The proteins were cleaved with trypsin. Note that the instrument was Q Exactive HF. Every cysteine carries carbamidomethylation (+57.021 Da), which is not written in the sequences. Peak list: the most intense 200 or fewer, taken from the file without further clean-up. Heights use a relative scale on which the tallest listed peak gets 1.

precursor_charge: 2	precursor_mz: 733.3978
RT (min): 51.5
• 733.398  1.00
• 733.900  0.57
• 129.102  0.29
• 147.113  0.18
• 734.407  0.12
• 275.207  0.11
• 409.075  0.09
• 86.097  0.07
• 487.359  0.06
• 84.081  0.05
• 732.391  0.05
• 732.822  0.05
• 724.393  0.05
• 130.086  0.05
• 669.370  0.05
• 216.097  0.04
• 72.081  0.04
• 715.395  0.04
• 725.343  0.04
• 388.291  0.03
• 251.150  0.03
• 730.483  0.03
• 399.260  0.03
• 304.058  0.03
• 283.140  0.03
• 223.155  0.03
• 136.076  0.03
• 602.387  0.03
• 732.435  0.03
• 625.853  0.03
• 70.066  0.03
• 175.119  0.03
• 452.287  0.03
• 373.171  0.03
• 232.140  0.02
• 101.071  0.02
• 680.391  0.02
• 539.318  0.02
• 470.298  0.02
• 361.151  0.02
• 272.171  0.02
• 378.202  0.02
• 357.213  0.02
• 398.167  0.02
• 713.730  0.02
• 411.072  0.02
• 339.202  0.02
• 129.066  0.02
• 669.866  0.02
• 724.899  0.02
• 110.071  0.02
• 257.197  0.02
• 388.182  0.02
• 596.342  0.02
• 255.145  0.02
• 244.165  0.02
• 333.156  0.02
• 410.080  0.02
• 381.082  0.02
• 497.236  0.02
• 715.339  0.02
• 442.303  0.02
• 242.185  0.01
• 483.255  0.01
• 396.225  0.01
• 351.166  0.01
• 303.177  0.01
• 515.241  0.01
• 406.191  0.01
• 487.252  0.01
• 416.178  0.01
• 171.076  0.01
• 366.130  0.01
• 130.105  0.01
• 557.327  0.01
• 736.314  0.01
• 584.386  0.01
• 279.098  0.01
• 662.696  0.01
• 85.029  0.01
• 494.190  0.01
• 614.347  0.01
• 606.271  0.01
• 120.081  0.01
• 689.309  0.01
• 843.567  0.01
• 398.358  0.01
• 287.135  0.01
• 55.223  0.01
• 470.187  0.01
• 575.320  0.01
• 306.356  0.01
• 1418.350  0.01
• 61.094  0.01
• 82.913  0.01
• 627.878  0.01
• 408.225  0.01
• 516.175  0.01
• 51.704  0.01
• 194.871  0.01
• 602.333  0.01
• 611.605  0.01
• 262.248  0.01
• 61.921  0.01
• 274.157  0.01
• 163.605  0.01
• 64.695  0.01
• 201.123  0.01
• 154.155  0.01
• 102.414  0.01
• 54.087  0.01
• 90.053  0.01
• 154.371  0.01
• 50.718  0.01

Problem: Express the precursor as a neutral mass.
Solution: 1464.781 Da, obtained as 2 × (m/z − 1.00728).

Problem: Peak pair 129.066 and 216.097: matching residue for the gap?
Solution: It works out to 87.031, which fits serine (S) (residue mass 87.032).

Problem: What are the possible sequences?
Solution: GASYDEIKDVIKK (prob. 99%)

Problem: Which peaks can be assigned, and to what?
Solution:
imm V: 72.081
imm K-NH3: 84.081
imm L/I: 86.097
a2: 101.071
b2: 129.066
y1-H2O: 129.102
y1-NH3: 130.086
y1-H2O 13C: 130.105
imm Y: 136.076
y1: 147.113
b3: 216.097
y2-H2O: 257.197
y2: 275.207
int(IKD): 357.213
b4-H2O: 361.151
int(SYD): 366.130
y3: 388.291
y4: 487.359
b5: 494.190
y5: 602.387
y10^2: 625.853
y11^2: 669.370
y11^2 13C: 669.866
precursor-H2O^2: 724.393
precursor-H2O^2 13C: 724.899
y6: 730.483
precursor^2: 733.398
precursor^2 13C: 733.900
precursor^2 13C2: 734.407
b7: 736.314
y7: 843.567

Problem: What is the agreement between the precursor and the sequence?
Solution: Expected m/z 733.3985; deviation -0.9 ppm.